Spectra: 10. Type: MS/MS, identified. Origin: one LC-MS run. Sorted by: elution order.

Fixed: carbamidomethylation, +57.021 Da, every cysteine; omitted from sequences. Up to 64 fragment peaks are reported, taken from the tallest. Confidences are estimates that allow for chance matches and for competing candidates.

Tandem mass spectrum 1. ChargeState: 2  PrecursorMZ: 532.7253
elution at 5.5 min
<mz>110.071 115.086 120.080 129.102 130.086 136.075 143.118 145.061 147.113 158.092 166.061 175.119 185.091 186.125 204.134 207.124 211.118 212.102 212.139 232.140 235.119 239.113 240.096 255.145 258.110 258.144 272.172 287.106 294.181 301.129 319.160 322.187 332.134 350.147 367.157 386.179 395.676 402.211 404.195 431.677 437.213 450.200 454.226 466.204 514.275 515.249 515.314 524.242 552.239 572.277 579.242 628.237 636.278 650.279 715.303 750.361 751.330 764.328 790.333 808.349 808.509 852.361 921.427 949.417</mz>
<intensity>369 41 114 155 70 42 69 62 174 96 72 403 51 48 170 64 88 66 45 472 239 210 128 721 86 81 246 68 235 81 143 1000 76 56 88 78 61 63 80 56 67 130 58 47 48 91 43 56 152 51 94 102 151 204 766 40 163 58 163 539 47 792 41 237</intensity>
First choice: DPHYDDFR - 0.99
Matched peaks: 175.119 (y(1)), 322.187 (y(2)), 437.213 (y(3)), 552.239 (y(4)), 715.303 (y(5)), 852.361 (y(6)), 949.417 (y(7)), 350.147 (b(3)), 628.237 (b(5)), 158.092 (y(1)-17), 466.204 (y(7)-18(2+)), 332.134 (b(3)-18), 185.091 (a(2)), 207.124 (int(PH-28)), 235.119 (int(PH)), 301.129 (int(HY)), 110.071 (immonium H), 120.080 (immonium F), 136.075 (immonium Y)

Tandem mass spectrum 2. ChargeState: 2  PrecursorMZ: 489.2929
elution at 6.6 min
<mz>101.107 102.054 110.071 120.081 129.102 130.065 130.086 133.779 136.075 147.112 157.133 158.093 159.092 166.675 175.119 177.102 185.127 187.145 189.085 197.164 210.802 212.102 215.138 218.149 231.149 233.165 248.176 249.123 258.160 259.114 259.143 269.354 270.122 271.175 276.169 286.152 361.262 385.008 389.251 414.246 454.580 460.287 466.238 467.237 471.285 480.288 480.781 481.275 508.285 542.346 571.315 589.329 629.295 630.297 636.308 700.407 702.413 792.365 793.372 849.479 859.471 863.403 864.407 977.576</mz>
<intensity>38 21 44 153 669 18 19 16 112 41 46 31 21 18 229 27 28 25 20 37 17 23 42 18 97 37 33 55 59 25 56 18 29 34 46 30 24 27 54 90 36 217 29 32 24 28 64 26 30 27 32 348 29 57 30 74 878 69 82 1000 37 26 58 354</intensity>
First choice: KFLEATLR - 0.99
Matched peaks: 175.119 (y(1)), 460.287 (y(4)), 702.413 (y(6)), 849.479 (y(7)), 276.169 (b(2)), 389.251 (b(3)), 589.329 (b(5)), 158.093 (y(1)-17), 271.175 (y(2)-17), 258.160 (b(2)-18), 259.143 (b(2)-17), 571.315 (b(5)-18), 101.107 (a(1)), 248.176 (a(2)), 361.262 (a(3)), 480.288 (prec-18(2+)), 480.781 (prec-17(2+)), 977.576 (prec), 187.145 (int(TL-28)), 215.138 (int(TL)), 102.054 (immonium E), 120.081 (immonium F)

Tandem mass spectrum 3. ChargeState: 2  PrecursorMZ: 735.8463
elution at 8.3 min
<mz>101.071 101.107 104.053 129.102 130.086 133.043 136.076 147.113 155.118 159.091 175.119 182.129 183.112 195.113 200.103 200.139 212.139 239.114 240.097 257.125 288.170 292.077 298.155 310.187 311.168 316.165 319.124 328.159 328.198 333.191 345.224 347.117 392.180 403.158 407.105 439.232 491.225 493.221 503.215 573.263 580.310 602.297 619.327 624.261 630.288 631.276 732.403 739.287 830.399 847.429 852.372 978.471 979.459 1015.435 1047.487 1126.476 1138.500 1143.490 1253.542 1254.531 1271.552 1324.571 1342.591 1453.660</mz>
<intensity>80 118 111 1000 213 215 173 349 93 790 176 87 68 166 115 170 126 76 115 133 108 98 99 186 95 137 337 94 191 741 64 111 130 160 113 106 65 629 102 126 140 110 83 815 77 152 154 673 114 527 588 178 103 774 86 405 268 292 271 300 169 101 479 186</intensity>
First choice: KAQQYLDMCWK - 0.99
Matched peaks: 147.113 (y(1)), 333.191 (y(2)), 493.221 (y(3)), 624.261 (y(4)), 739.287 (y(5)), 852.372 (y(6)), 1015.435 (y(7)), 1143.490 (y(8)), 1271.552 (y(9)), 1342.591 (y(10)), 200.139 (b(2)), 328.198 (b(3)), 732.403 (b(6)), 847.429 (b(7)), 978.471 (b(8)), 1138.500 (b(9)), 1324.571 (b(10)), 129.102 (y(1)-18), 130.086 (y(1)-17), 316.165 (y(2)-17), 1126.476 (y(8)-17), 1253.542 (y(9)-18), 1254.531 (y(9)-17), 182.129 (b(2)-18), 183.112 (b(2)-17), 310.187 (b(3)-18), 311.168 (b(3)-17), 439.232 (b(4)-17), 602.297 (b(5)-17), 830.399 (b(7)-17), 101.107 (a(1)), 200.103 (int(AQ)), 257.125 (int(QQ)), 292.077 (int(MC)), 319.124 (int(CW-28)), 328.159 (int(AQQ)), 347.117 (int(CW)), 392.180 (int(YLD)), 407.105 (int(DMC)), 491.225 (int(AQQY)), 101.071 (immonium Q), 104.053 (immonium M), 133.043 (immonium C(cam)), 136.076 (immonium Y), 159.091 (immonium W)

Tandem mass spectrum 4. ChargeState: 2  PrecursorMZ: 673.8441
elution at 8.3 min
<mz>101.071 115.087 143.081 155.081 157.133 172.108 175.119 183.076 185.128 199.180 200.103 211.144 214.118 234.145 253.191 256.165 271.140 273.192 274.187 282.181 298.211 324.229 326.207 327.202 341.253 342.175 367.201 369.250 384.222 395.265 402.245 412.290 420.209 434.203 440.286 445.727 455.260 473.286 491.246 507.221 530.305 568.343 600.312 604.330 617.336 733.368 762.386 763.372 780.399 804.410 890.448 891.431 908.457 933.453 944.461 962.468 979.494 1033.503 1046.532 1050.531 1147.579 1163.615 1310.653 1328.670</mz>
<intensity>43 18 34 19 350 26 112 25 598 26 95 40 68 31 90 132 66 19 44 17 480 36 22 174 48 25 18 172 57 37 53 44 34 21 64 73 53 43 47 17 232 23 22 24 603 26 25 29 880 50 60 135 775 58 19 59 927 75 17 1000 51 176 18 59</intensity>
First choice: QATLEAEIAGESK - 0.90
Matched peaks: 234.145 (y(2)), 420.209 (y(4)), 491.246 (y(5)), 604.330 (y(6)), 733.368 (y(7)), 804.410 (y(8)), 933.453 (y(9)), 1046.532 (y(10)), 1147.579 (y(11)), 200.103 (b(2)), 183.076 (b(2)-17), 101.071 (a(1)), 172.108 (a(2))

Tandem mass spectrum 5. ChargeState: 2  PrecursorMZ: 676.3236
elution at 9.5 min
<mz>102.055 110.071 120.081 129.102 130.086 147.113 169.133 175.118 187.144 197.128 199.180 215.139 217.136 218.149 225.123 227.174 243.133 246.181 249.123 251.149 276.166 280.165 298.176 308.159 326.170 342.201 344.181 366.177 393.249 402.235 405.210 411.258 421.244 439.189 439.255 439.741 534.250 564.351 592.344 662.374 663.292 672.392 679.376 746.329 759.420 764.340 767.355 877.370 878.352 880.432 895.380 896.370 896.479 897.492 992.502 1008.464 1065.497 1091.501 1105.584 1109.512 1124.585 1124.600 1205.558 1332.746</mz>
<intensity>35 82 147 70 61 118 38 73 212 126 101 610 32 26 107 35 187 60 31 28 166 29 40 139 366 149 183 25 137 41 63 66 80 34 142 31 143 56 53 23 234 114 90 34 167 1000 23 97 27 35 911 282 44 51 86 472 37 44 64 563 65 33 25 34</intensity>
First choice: ELTLMTEEETR - 0.99
Matched peaks: 175.118 (y(1)), 276.166 (y(2)), 405.210 (y(3)), 534.250 (y(4)), 663.292 (y(5)), 764.340 (y(6)), 895.380 (y(7)), 1008.464 (y(8)), 1109.512 (y(9)), 243.133 (b(2)), 344.181 (b(3)), 746.329 (y(6)-18), 877.370 (y(7)-18), 878.352 (y(7)-17), 439.189 (y(7)-18(2+)), 1091.501 (y(9)-18), 1205.558 (y(10)-17), 225.123 (b(2)-18), 326.170 (b(3)-18), 439.255 (b(4)-18), 102.055 (a(1)), 215.139 (a(2))

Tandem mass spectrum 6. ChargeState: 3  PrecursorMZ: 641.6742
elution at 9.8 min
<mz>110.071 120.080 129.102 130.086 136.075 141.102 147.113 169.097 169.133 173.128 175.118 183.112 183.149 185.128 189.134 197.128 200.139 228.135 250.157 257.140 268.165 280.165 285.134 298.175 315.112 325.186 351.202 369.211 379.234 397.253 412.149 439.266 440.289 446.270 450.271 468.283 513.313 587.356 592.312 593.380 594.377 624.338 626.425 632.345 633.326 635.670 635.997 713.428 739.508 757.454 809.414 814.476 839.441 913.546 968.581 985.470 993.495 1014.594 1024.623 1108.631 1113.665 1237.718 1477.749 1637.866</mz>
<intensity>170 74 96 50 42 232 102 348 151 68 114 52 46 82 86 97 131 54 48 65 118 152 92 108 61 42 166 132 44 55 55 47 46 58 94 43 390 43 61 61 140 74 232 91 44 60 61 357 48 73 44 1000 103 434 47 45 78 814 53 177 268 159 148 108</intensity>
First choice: ERVEFLRPSFTDGTIR - 0.90
Matched peaks: 175.118 (y(1)), 446.270 (y(4)), 809.414 (y(7)), 993.495 (y(9)), 1637.866 (y(14)), 1477.749 (b(12)), 635.670 (prec-18(3+)), 635.997 (prec-17(3+)), 120.080 (immonium F)

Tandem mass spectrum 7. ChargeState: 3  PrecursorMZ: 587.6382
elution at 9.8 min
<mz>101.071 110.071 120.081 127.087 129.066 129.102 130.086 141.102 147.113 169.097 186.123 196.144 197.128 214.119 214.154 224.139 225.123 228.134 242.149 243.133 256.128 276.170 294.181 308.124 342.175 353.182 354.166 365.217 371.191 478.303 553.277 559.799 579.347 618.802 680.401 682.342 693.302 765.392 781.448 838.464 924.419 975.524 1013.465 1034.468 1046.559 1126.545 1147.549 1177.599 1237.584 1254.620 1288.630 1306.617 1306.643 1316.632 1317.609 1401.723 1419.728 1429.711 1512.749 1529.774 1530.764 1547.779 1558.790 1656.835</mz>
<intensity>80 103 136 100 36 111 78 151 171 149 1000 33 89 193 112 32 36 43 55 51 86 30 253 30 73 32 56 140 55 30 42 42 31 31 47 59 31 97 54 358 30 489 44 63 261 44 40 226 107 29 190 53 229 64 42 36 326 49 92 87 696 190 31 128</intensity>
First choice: NVQIEMAHGTTTLAFK - 0.99
Matched peaks: 147.113 (y(1)), 294.181 (y(2)), 365.217 (y(3)), 478.303 (y(4)), 579.347 (y(5)), 680.401 (y(6)), 781.448 (y(7)), 838.464 (y(8)), 975.524 (y(9)), 1046.559 (y(10)), 1177.599 (y(11)), 1306.643 (y(12)), 1419.728 (y(13)), 1547.779 (y(14)), 214.119 (b(2)), 342.175 (b(3)), 129.102 (y(1)-18), 130.086 (y(1)-17), 276.170 (y(2)-18), 1288.630 (y(12)-18), 1401.723 (y(13)-18), 1529.774 (y(14)-18), 1530.764 (y(14)-17), 765.392 (y(14)-18(2+)), 186.123 (a(2)), 214.154 (int(QI-28)), 225.123 (int(IE-18)), 228.134 (int(VQ)), 242.149 (int(QI)), 243.133 (int(IE)), 353.182 (int(QIE-18)), 371.191 (int(QIE)), 101.071 (immonium Q), 110.071 (immonium H), 120.081 (immonium F)

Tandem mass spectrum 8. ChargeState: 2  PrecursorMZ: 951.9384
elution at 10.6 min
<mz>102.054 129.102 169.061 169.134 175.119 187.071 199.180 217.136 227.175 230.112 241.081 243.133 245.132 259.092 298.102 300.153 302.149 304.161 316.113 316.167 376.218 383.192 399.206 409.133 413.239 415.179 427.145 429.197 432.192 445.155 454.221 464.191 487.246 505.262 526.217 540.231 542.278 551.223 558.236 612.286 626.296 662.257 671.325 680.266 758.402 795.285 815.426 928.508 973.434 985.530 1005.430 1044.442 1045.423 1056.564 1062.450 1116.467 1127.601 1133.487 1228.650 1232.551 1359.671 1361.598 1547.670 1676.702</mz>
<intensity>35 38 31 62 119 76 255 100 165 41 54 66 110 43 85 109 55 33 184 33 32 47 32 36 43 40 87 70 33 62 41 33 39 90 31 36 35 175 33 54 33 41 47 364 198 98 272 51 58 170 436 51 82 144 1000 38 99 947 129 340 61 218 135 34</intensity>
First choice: LLEGEEVAGPLDESCER - 0.99
Matched peaks: 175.119 (y(1)), 304.161 (y(2)), 464.191 (y(3)), 551.223 (y(4)), 680.266 (y(5)), 795.285 (y(6)), 1005.430 (y(8)), 1062.450 (y(9)), 1133.487 (y(10)), 1232.551 (y(11)), 1361.598 (y(12)), 1547.670 (y(14)), 1676.702 (y(15)), 227.175 (b(2)), 413.239 (b(4)), 542.278 (b(5)), 671.325 (b(6)), 662.257 (y(5)-18), 1044.442 (y(9)-18), 1045.423 (y(9)-17), 1116.467 (y(10)-17), 558.236 (y(10)-18(2+)), 199.180 (a(2)), 169.061 (int(EG-18)), 187.071 (int(EG)), 241.081 (int(EE-18)), 243.133 (int(LE)), 259.092 (int(EE)), 298.102 (int(EGE-18)), 300.153 (int(LEG)), 316.113 (int(EGE)), 383.192 (int(GPLD)), 415.179 (int(GEEV)), 429.197 (int(LEGE)), 445.155 (int(EGEE)), 102.054 (immonium E)

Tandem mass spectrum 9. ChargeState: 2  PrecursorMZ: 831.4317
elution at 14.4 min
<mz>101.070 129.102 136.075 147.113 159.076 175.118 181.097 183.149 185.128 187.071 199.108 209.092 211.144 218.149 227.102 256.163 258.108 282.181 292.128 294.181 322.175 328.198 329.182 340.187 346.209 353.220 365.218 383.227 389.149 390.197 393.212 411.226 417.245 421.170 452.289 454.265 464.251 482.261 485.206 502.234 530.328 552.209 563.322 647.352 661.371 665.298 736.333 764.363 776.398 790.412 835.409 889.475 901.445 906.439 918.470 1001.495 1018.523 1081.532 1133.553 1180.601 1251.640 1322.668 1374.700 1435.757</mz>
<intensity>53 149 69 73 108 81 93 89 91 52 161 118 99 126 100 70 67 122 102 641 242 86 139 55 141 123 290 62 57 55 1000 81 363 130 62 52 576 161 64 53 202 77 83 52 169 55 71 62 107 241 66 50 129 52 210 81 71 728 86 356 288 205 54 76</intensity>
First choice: EPLAAVYQEMLAQAK - 0.99
Matched peaks: 147.113 (y(1)), 218.149 (y(2)), 346.209 (y(3)), 417.245 (y(4)), 530.328 (y(5)), 661.371 (y(6)), 790.412 (y(7)), 918.470 (y(8)), 1081.532 (y(9)), 1180.601 (y(10)), 1251.640 (y(11)), 1322.668 (y(12)), 1435.757 (y(13)), 227.102 (b(2)), 340.187 (b(3)), 411.226 (b(4)), 482.261 (b(5)), 1001.495 (b(9)), 129.102 (y(1)-18), 328.198 (y(3)-18), 329.182 (y(3)-17), 901.445 (y(8)-17), 209.092 (b(2)-18), 322.175 (b(3)-18), 393.212 (b(4)-18), 464.251 (b(5)-18), 563.322 (b(6)-18), 199.108 (a(2)), 383.227 (a(4)), 454.265 (a(5)), 183.149 (int(PL-28)), 185.128 (int(LA)), 211.144 (int(PL)), 256.163 (int(LAA)), 258.108 (int(QE)), 282.181 (int(PLA)), 292.128 (int(YQ)), 353.220 (int(PLAA)), 389.149 (int(QEM)), 421.170 (int(YQE)), 452.289 (int(PLAAV)), 502.234 (int(QEML)), 552.209 (int(YQEM)), 101.070 (immonium Q), 136.075 (immonium Y)

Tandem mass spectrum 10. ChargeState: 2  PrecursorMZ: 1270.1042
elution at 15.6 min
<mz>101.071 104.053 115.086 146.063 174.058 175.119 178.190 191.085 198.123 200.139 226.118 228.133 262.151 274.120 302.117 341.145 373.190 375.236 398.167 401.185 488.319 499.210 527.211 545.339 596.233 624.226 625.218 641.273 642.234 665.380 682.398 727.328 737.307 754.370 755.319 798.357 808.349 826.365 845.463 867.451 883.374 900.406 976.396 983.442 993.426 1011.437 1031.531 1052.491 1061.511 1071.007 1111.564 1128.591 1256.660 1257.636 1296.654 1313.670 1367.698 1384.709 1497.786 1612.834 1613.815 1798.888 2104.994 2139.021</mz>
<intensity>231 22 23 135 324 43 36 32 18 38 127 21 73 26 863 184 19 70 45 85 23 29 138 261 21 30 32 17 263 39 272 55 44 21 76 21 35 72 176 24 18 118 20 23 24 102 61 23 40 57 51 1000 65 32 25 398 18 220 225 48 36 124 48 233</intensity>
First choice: (ac)-MQVPQDGEDLAGQPWYHGLLSR - 0.99
Matched peaks: 175.119 (y(1)), 262.151 (y(2)), 375.236 (y(3)), 488.319 (y(4)), 545.339 (y(5)), 682.398 (y(6)), 845.463 (y(7)), 1031.531 (y(8)), 1128.591 (y(9)), 1256.660 (y(10)), 1313.670 (y(11)), 1384.709 (y(12)), 1497.786 (y(13)), 1612.834 (y(14)), 1798.888 (y(16)), 2139.021 (y(19)), 174.058 (b(1)), 302.117 (b(2)), 401.185 (b(3)), 1111.564 (y(9)-17), 1296.654 (y(11)-17), 1061.511 (y(19)-17(2+)), 146.063 (a(1)), 274.120 (a(2)), 373.190 (a(3)), 198.123 (int(PQ-28)), 200.139 (int(QV-28)), 226.118 (int(PQ)), 228.133 (int(QV)), 341.145 (int(PQD)), 398.167 (int(PQDG)), 527.211 (int(PQDGE)), 642.234 (int(PQDGED)), 754.370 (int(PWYHGL)), 101.071 (immonium Q), 104.053 (immonium M)

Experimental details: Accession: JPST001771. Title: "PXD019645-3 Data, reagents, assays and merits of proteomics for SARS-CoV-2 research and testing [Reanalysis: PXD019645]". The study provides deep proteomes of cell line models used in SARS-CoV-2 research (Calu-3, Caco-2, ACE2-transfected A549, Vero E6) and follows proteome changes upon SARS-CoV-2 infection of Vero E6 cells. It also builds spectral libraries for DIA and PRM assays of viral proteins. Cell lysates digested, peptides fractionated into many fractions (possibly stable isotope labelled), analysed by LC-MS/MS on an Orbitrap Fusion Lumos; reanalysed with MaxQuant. Sample details: material: cells. Proteins were subjected to digestion with trypsin. Data acquired on Orbitrap Fusion Lumos.